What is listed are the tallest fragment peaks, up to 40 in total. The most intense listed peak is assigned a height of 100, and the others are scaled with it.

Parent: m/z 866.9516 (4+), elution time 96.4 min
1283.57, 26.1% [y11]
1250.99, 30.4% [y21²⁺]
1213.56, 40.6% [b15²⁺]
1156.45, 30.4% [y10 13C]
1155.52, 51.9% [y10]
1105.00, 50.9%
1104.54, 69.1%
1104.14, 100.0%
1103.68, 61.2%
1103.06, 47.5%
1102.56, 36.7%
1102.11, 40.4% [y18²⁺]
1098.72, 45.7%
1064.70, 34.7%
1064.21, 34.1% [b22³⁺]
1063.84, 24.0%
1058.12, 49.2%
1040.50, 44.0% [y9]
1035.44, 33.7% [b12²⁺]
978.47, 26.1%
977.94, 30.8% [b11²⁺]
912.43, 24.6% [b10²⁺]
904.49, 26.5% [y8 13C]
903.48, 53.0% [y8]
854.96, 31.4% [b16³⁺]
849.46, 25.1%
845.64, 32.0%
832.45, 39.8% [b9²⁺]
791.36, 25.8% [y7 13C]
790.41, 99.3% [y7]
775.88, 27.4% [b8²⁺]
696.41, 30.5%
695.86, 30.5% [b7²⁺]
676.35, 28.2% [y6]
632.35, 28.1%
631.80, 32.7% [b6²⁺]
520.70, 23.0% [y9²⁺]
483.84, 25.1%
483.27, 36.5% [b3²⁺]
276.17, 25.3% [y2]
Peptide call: [TMTpro]-EVK[TMTpro]PTVQC[Carbamidomethyl]IC[Carbamidomethyl]MNLQDHLNGLTETR
Match confidence: 99%
Modifications: a TMTpro tag on the N-terminus, a TMTpro tag on K3, carbamidomethylation on C8 and carbamidomethylation on C10; Formula: C134[13C]14H248N38[15N]4O46S3; Share of listed intensity explained: 56%; Cleavages seen: 15 of 23; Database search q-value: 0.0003; Protein: Fructose-2,6-bisphosphatase TIGAR (TIGAR, Q9NQ88); Organism: Homo sapiens; Observed mass: 3463.777 Da

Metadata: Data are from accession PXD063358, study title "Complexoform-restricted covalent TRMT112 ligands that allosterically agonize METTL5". Sample: Homo sapiens. Experimental condition: strain: Ramos; material: cells; extract: streptavidin enrichment of probe-labelled proteins (protein-directed ABPP); method: TMT multiplex, MS3, Orbitrap; multiplexed conditions: DMSO or competitors FWG-1A, FWG-1B, FWG-2A, FWG-2B (50 µM, 3 h) followed by alkyne probes FWG-3A, FWG-3B, FWG-4A, FWG-4B (10 µM, 1 h); fraction: 09. The proteins were cleaved with trypsin. The method of fragmentation was CID. Expect fragment mass errors of up to 0.5 m/z.